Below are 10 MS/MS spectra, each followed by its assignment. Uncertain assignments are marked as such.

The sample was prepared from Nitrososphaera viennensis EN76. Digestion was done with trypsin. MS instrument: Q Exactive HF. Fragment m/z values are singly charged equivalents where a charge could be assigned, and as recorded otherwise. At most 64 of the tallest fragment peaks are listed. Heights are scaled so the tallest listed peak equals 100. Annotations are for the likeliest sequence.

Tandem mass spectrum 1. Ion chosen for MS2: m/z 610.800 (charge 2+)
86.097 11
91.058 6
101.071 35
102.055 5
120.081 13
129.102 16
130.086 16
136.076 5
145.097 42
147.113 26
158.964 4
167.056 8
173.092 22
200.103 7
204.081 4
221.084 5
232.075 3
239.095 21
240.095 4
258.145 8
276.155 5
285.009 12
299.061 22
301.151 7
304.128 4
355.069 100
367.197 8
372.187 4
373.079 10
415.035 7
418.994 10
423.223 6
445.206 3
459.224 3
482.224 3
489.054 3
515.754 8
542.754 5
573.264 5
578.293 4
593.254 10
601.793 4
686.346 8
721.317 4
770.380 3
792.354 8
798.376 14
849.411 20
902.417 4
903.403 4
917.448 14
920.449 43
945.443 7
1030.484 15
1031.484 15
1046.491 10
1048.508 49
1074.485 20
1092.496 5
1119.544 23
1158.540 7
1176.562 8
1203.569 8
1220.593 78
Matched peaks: none made
Best match: not identified
Neutral mass: 1219.585 Da

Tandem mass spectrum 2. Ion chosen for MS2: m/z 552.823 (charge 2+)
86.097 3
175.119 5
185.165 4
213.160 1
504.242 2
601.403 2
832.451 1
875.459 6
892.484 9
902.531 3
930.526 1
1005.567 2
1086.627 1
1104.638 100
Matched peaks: 175.12 = y(1) +R | 601.40 = y(5) | 892.48 = y(8) +PGD(na) | 1005.57 = y(9) +L | 213.16 = b(2) +VL | 504.24 = b(5) +PGD(na) | 930.53 = b(9) | 875.46 = y(8)-NH3 | 185.17 = a(2) | 902.53 = a(9) | 1104.64 = precursor | 86.10 = immonium L/I
Best match: VLPGDIISIR with a sodium ion in place of a proton (+21.982 Da); the site is not settled - low, 40%
Neutral mass: 1103.631 Da

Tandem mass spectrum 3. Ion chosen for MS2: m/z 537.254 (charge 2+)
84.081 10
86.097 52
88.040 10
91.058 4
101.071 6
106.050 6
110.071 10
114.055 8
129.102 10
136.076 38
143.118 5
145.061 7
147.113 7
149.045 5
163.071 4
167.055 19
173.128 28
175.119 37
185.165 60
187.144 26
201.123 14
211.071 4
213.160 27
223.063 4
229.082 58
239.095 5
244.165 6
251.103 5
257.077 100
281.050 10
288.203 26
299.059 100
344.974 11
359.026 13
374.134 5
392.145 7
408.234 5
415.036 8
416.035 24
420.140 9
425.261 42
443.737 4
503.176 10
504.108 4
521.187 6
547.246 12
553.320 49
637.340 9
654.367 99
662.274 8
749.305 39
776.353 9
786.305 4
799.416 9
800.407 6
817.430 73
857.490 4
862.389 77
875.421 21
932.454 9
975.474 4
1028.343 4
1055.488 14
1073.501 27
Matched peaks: 175.12 = y(1) +R | 288.20 = y(2) +L | 425.26 = y(3) +H | 553.32 = y(4) +Q | 654.37 = y(5) +T | 817.43 = y(6) +Y | 932.45 = y(7) +D | 257.08 = b(2) +(+26)-DD | 420.14 = b(3) +Y | 521.19 = b(4) +T | 786.31 = b(6) +QH | 408.23 = y(3)-NH3 | 637.34 = y(5)-NH3 | 799.42 = y(6)-H2O | 800.41 = y(6)-NH3 | 503.18 = b(4)-H2O | 114.06 = a(1) | 229.08 = a(2) | 392.15 = a(3) | 1073.50 = precursor | 86.10 = immonium L/I | 88.04 = immonium D | 101.07 = immonium Q | 110.07 = immonium H | 136.08 = immonium Y
Best match: (+26)-DDYTQHLR - fairly high, 90%
Protein match: Protein translocase SecE subunit (secE, A0A060HV35); Neutral mass: 1072.493 Da

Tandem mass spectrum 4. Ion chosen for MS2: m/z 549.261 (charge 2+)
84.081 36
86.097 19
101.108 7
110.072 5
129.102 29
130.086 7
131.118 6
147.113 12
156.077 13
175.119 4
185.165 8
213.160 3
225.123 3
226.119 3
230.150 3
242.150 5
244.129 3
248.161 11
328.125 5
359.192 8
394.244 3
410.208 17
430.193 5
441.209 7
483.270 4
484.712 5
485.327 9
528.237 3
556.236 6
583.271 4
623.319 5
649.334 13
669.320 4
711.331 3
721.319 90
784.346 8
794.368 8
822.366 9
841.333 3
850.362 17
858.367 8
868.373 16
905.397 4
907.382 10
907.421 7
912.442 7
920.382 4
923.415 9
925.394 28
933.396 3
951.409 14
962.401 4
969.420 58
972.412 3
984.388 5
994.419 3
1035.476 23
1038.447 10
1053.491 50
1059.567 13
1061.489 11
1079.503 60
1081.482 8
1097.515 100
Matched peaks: none made
Best match: not identified
Neutral mass: 1096.507 Da

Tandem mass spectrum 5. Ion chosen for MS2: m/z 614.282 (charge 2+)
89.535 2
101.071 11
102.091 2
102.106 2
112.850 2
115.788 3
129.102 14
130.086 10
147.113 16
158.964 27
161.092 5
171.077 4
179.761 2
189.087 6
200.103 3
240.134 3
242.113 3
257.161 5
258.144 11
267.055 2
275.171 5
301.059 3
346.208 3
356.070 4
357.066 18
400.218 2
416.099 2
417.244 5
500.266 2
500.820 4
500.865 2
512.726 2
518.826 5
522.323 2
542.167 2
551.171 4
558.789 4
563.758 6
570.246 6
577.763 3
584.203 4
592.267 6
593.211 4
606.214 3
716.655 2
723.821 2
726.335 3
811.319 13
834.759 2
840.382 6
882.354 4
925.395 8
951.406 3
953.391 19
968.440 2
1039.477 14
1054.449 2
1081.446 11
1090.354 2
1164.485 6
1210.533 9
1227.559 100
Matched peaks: 147.11 = y(1) +K | 275.17 = y(2) +Q | 346.21 = y(3) +A | 417.24 = y(4) +A | 726.34 = y(7) +ATD(na) | 840.38 = y(8) +N | 968.44 = y(9) +Q | 1039.48 = y(10) +A | 563.76 = y(11)^2 +S | 189.09 = b(2) +TS | 811.32 = b(8) | 882.35 = b(9) +A | 953.39 = b(10) +A | 1081.45 = b(11) +Q | 129.10 = y(1)-H2O | 130.09 = y(1)-NH3 | 257.16 = y(2)-H2O | 258.14 = y(2)-NH3 | 400.22 = y(4)-NH3 | 951.41 = y(9)-NH3 | 171.08 = b(2)-H2O | 242.11 = b(3)-H2O | 161.09 = a(2) | 925.40 = a(10) | 1227.56 = precursor | 101.07 = immonium Q
Best match: TSAQNATDAAQK and a sodium ion in place of a proton (+21.982 Da), position not fixed by the fragments - fairly high, 90%
Protein match: Uncharacterized protein (NVIE_014340, A0A060HK50); Neutral mass: 1226.549 Da

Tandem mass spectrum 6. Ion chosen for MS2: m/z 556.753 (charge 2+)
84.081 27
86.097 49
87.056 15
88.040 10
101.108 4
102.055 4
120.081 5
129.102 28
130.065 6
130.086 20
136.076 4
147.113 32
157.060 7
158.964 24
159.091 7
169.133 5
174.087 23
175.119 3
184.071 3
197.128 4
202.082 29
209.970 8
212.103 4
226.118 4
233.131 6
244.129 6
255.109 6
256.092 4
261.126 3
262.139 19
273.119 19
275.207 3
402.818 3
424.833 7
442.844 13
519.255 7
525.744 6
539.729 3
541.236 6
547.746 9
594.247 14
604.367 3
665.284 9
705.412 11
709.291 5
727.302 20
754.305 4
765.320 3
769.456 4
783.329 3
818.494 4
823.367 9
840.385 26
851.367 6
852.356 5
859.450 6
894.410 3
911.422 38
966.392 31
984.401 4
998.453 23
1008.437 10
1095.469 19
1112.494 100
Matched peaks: 147.11 = y(1) +K | 262.14 = y(2) +D | 519.26 = y(4) +AW | 727.30 = y(6) +AD(na) | 840.39 = y(7) +L | 911.42 = y(8) +A | 998.45 = y(9) +S | 202.08 = b(2) +NS | 273.12 = b(3) +A | 594.25 = b(6) +LAD(na) | 665.28 = b(7) +A | 851.37 = b(8) +W | 966.39 = b(9) +D | 129.10 = y(1)-H2O | 130.09 = y(1)-NH3 | 244.13 = y(2)-H2O | 709.29 = y(6)-H2O | 184.07 = b(2)-H2O | 255.11 = b(3)-H2O | 256.09 = b(3)-NH3 | 87.06 = a(1) | 174.09 = a(2) | 823.37 = a(8) | 547.75 = precursor-H2O^2 | 1112.49 = precursor | 84.08 = immonium K-NH3 | 86.10 = immonium L/I | 88.04 = immonium D | 101.11 = immonium K | 159.09 = immonium W
Best match: NSALADAWDK with a sodium ion in place of a proton (+21.982 Da); the site is not settled - fairly high, 90%
Protein match: Water stress and hypersensitive response domain-containing protein (NVIE_027880, A0A060HPK0); Neutral mass: 1111.491 Da

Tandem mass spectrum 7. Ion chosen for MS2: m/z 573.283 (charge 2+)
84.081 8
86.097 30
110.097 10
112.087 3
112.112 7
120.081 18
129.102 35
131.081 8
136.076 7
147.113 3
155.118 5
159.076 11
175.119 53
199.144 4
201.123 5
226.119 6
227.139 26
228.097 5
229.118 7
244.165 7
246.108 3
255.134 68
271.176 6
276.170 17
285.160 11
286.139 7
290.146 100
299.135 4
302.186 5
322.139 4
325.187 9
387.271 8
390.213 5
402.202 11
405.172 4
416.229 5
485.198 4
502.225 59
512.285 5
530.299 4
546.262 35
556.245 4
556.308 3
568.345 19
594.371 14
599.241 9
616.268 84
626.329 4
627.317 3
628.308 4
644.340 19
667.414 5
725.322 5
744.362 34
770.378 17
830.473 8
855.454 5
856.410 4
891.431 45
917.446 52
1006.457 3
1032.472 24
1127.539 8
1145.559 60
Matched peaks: 175.12 = y(1) +R | 290.15 = y(2) +D | 405.17 = y(3) +D | 502.23 = y(4) +P | 616.27 = y(5) +N | 744.36 = y(6) +K | 891.43 = y(7) +F | 1006.46 = y(8) +D | 255.13 = b(2) +(+26)-LD | 402.20 = b(3) +F | 530.30 = b(4) +K | 644.34 = b(5) +N | 485.20 = y(4)-NH3 | 599.24 = y(5)-NH3 | 512.29 = b(4)-H2O | 626.33 = b(5)-H2O | 627.32 = b(5)-NH3 | 112.11 = a(1) | 227.14 = a(2) | 1145.56 = precursor | 276.17 = internal FK | 390.21 = internal FKN | 84.08 = immonium K-NH3 | 86.10 = immonium L/I | 112.09 = immonium R-NH3 | 120.08 = immonium F
Best match: (+26)-LDFKNPDDR - fairly high, 85%
Protein match: Protein translocase subunit SecY (secY, A0A060HJD1); Neutral mass: 1144.551 Da

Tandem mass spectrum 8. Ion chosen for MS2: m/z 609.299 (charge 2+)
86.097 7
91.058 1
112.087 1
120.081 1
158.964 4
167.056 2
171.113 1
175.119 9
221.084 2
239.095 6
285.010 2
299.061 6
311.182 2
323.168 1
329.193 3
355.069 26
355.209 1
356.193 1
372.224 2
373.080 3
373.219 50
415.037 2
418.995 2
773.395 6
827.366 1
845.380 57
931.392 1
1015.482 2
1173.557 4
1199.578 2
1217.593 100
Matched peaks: none made
Best match: no reliable match
Neutral mass: 1216.583 Da

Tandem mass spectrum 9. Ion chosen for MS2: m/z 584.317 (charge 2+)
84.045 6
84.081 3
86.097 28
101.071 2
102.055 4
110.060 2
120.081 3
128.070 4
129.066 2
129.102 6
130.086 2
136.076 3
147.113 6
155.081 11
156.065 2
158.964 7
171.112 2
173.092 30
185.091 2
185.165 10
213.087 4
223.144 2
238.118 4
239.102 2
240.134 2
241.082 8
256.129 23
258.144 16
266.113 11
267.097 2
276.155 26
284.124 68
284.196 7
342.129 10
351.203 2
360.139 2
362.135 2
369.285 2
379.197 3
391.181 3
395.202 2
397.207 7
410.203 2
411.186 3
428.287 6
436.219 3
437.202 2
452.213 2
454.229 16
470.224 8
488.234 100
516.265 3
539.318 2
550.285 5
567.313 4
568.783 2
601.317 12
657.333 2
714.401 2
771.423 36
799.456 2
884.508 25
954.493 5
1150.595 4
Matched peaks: 147.11 = y(1) +K | 276.16 = y(2) +E | 391.18 = y(3) +D | 488.23 = y(4) +P | 601.32 = y(5) +I | 714.40 = y(6) +L | 771.42 = y(7) +G | 884.51 = y(8) +I | 156.07 = b(1) +(+26)-E | 284.12 = b(2) +Q | 397.21 = b(3) +I | 454.23 = b(4) +G | 567.31 = b(5) +L | 129.10 = y(1)-H2O | 130.09 = y(1)-NH3 | 258.14 = y(2)-H2O | 470.22 = y(4)-H2O | 266.11 = b(2)-H2O | 267.10 = b(2)-NH3 | 379.20 = b(3)-H2O | 436.22 = b(4)-H2O | 437.20 = b(4)-NH3 | 550.29 = b(5)-NH3 | 128.07 = a(1) | 256.13 = a(2) | 539.32 = a(5) | 171.11 = internal IG | 185.09 = internal PD-CO | 213.09 = internal PD | 284.20 = internal IGL | 342.13 = internal PDE | 84.05 = immonium E-H2O | 84.08 = immonium K-NH3 | 86.10 = immonium L/I | 101.07 = immonium Q | 102.06 = immonium E
Best match: (+26)-EQIGLIPDEK - fairly high, 90%
Protein match: Uncharacterized protein (NVIE_004540, A0A060HGB8); Neutral mass: 1166.619 Da

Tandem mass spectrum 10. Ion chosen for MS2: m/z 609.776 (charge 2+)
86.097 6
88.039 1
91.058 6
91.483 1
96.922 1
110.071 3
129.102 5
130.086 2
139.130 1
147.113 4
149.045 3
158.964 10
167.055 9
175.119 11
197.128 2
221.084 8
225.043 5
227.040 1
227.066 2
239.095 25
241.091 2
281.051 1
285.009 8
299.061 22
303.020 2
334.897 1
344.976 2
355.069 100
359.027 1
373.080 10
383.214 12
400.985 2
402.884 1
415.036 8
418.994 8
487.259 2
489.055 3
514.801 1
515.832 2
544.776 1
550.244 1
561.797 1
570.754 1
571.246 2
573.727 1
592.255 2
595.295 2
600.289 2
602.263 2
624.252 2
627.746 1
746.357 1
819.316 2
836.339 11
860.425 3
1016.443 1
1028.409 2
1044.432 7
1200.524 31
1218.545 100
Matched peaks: none made
Best match: unidentified
Neutral mass: 1217.537 Da